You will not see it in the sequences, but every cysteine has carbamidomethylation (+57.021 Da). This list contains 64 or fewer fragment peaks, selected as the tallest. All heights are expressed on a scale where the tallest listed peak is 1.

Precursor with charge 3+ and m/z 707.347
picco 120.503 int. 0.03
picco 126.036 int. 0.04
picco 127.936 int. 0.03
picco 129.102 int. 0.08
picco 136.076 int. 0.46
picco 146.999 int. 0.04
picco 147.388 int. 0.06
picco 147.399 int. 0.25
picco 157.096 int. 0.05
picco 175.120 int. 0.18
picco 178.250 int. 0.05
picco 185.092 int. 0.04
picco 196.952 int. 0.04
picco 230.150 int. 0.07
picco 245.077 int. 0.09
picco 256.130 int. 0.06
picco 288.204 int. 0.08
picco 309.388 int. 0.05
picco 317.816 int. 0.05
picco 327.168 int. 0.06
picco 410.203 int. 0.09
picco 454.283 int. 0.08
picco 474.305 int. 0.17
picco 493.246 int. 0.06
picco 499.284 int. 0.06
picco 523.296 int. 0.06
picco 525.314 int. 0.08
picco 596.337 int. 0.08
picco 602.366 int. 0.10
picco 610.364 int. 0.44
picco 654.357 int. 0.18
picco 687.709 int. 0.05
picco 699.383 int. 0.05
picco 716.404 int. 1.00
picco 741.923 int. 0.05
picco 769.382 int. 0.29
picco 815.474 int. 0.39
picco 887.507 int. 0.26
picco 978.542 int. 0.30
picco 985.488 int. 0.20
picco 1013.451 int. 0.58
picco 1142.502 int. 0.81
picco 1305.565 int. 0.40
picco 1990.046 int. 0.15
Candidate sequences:
1) RSPLAEDEDEYVNQSVIR	near certain, 99%
PTMs: none | Calculated monoisotopic mass: 2119.0182 Da | Explained intensity: 69% | Bond coverage: 12 of 17 | Source protein: RNA/RNP complex-1-interacting phosphatase (LOC113498349, A0A7E5W0T2) | Protein positions: 196-213 | Species: Trichoplusia ni | Residues whose order the peaks leave open: R1-L4, E8-D9, S15-V16
Peak labels: 136.076 immonium Y, 157.096 internal SP-28, 175.120 y(1), 185.092 internal SP, 245.077 internal ED, 288.204 y(2), 454.283 b(4), 474.305 y(4), 525.314 b(5), 602.366 y(5), 654.357 b(6), 699.383 y(6)-17, 716.404 y(6), 769.382 b(7), 815.474 y(7), 978.542 y(8), 1013.451 b(9), 1142.502 b(10), 1305.565 b(11)

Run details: The study covers Spodoptera frugiperda and Trichoplusia ni. Conditions of this sample: strain: High Five; material: cells; extract: tryptic peptides, high pH reversed-phase prefractionated; method: MaxQuant Andromeda peak list, HCD FTMS. Enzyme: trypsin. Processing: isotope clusters collapsed and converted to charge 1; other peaks left as measured.